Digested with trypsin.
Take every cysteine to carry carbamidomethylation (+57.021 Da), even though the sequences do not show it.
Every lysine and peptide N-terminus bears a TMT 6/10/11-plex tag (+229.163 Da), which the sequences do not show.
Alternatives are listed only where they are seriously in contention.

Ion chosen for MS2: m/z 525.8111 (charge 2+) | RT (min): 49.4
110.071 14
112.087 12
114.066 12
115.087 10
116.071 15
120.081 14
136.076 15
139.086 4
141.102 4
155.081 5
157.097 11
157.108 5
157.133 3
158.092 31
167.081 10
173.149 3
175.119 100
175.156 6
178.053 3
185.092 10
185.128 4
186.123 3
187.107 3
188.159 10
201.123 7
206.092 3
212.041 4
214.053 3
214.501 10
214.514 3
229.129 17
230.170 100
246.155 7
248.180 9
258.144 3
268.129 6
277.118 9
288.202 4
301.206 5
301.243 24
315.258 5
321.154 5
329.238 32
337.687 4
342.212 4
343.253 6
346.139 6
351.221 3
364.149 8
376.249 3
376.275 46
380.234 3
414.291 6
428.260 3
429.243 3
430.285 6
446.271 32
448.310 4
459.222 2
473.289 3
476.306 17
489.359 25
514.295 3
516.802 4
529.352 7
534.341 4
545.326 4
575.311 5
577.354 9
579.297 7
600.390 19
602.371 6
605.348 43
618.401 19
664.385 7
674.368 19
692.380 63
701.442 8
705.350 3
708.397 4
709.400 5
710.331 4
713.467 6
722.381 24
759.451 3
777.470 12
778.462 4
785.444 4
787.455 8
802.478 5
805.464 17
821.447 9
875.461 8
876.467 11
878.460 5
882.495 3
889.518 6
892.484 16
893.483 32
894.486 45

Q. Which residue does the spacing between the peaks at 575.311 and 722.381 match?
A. The difference is 147.070, which corresponds to phenylalanine (F), residue mass 147.068.

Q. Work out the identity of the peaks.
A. y1 (175.119) | y2 (246.155) | y4 (446.271) | y5 (575.311) | y6 (722.381) | b1 (329.238) | b2 (476.306) | b3 (605.348) | b4 (692.380) | b5 (805.464) | y1-H2O (157.108) | y1-NH3 (158.092) | y2-NH3 (229.129) | y3-NH3 (342.212) | y4-H2O (428.260) | y4-NH3 (429.243) | y6-NH3 (705.350) | b4-H2O (674.368) | b5-H2O (787.455) | a1 (301.243) | a2 (448.310) | a3 (577.354) | a4 (664.385) | a5 (777.470) | parent-H2O^2+ (516.802) | int LA-CO (157.133) | int LA (185.128) | int SL (201.123) | int FE (277.118) | int FES-H2O (346.139) | int FES (364.149) | imm. R-NH3 (112.087) | imm. F (120.081) | whole tag (230.170)

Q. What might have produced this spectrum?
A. VFESLAR (0.99)